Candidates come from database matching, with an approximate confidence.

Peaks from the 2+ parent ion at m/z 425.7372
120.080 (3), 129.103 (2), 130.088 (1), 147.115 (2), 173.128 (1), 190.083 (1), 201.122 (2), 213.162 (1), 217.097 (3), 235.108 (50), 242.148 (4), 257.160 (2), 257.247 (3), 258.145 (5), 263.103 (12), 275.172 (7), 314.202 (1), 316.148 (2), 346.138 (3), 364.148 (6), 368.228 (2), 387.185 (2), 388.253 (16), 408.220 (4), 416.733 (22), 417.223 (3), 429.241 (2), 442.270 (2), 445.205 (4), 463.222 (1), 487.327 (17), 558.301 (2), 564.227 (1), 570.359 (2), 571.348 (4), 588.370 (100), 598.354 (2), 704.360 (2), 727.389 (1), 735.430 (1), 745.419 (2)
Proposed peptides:
#1 DFTVLQK 0.99
Theoretical neutral mass: 849.4596 Da
Intensity explained: 91%
Stretches of unproven order: none
Peak annotations: 120.080 imm F; 129.103 y1-H2O; 130.088 y1-NH3; 147.115 y1; 173.128 int. TV-CO; 201.122 int. TV; 235.108 a2; 242.148 int. LQ; 257.160 y2-H2O; 258.145 y2-NH3; 263.103 b2; 275.172 y2; 346.138 b3-H2O; 364.148 b3; 368.228 y6++; 388.253 y3; 416.733 parent-H2O++; 417.223 parent-NH3++; 445.205 b4-H2O; 463.222 b4; 487.327 y4; 558.301 b5-H2O; 570.359 y5-H2O; 571.348 y5-NH3; 588.370 y5; 704.360 b6; 735.430 y6

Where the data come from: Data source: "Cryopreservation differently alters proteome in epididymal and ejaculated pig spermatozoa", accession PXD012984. Origin (species): Sus scrofa domesticus. Enzymatic digestion was performed using trypsin. Spectra from TripleTOF 5600.